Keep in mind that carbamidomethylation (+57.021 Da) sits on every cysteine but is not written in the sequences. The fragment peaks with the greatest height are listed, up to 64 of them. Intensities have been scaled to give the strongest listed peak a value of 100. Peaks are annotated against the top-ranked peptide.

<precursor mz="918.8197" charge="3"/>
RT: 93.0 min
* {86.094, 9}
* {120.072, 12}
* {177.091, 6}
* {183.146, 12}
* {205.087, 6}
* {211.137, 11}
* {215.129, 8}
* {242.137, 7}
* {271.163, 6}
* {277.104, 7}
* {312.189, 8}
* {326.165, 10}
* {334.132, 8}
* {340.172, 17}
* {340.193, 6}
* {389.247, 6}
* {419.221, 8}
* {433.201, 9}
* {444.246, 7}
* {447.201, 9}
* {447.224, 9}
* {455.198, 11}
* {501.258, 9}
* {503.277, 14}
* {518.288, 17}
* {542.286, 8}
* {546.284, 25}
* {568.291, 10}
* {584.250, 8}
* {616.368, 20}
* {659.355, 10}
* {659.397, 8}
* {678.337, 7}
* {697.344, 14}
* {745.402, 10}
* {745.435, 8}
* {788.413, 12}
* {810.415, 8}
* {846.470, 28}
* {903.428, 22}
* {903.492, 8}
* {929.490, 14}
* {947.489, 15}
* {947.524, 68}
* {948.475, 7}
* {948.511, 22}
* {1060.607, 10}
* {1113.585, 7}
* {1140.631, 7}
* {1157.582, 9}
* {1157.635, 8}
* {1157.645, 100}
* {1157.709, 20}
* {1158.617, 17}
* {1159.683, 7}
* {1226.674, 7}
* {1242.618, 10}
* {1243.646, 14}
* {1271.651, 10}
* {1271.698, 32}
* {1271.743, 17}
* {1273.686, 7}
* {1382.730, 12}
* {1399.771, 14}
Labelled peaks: 389.247 -> y3 +TLR; 616.368 -> y5 +LN; 745.435 -> y6 +E; 846.470 -> y7 +T; 947.524 -> y8 +T; 1060.607 -> y9 +I; 1157.645 -> y10 +P; 1271.698 -> y11 +N; 1399.771 -> y12 +Q; 447.224 -> b4; 546.284 -> b5 +V; 788.413 -> b7 +LE; 903.428 -> b8 +D; 1113.585 -> b10 +PL; 1242.618 -> b11 +E; 929.490 -> y8-H2O; 1140.631 -> y10-NH3; 1382.730 -> y12-NH3; 312.189 -> internal PIT; 542.286 -> internal PITTE; 86.094 -> imm L/I
Proposed sequence: LGFEVLEDPLELQNPITTELNTLR (0.99)
Mods: none
Elemental formula: C123H200N30O41
Precursor error: -4.2 ppm
Backbone bonds with an ion: 15 of 23
Species: Helicobacter pylori
Measured neutral mass: 2753.437 Da

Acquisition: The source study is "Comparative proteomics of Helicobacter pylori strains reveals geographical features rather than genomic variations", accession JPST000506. Conditions of this sample: organism: Helicobacter pylori. The protein sample was treated with trypsin for digestion.